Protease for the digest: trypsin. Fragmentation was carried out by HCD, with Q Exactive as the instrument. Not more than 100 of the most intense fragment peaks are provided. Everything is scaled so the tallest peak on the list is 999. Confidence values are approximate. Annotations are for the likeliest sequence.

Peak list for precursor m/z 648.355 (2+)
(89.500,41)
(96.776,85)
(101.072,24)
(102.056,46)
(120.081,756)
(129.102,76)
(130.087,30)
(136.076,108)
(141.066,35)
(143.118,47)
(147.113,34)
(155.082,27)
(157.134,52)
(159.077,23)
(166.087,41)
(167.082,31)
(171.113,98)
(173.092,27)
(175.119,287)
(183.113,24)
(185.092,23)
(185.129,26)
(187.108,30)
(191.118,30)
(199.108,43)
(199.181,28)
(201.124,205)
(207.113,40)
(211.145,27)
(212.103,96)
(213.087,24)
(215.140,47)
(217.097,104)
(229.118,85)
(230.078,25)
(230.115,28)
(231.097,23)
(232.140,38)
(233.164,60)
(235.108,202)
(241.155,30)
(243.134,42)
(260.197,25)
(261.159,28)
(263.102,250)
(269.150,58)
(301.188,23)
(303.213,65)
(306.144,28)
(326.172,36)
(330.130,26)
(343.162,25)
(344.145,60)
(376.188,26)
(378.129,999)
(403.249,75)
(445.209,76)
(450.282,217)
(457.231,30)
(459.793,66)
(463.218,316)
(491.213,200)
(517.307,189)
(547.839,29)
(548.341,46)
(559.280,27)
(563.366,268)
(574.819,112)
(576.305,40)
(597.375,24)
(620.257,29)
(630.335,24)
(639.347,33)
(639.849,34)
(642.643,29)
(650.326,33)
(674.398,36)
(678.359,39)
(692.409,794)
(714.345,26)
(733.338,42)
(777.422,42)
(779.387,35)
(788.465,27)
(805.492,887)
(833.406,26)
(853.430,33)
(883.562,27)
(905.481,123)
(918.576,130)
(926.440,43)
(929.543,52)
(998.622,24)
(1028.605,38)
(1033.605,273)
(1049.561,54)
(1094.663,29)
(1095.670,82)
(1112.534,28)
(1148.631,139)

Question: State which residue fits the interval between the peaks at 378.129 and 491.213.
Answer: A difference of 113.084 is observed; it matches leucine or isoleucine (L/I), residue mass 113.084.

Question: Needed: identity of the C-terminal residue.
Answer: Arginine, R.

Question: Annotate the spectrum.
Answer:
mz,ion
378.129,b3
805.492,y6
692.409,y5
120.081,imm F
463.218,a4
175.119,y1
1033.605,y8
563.366,y4
263.102,b2
450.282,y3
201.124,int DI-CO
235.108,a2
491.213,b4
517.307,y8++
1148.631,y9
918.576,y7
574.819,y9++
229.118,int DI
403.249,y6++
459.793,y7++
303.213,y2
233.164,int IF-CO
344.145,int DDI
215.140,int IE-CO
102.056,imm E
733.338,b6
243.134,int IE
674.398,y5-H2O
639.849,precursor-H2O++ iso1
639.347,precursor-H2O++
457.231,int DDII
261.159,int IF
788.465,y6-NH3

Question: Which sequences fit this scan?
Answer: FDDIIEIFKR, 99%

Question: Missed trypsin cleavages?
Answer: The peptide has 1, after K9.

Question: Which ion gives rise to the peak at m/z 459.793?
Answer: The signal at m/z 459.793 corresponds to y7++, namely the last 7 residues (IIEIFKR), charge 2+.

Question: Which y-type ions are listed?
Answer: y1, y2, y3, y4, y5, y6, y7, y8 and y9.

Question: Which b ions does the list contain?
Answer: b2, b3, b4 and b6.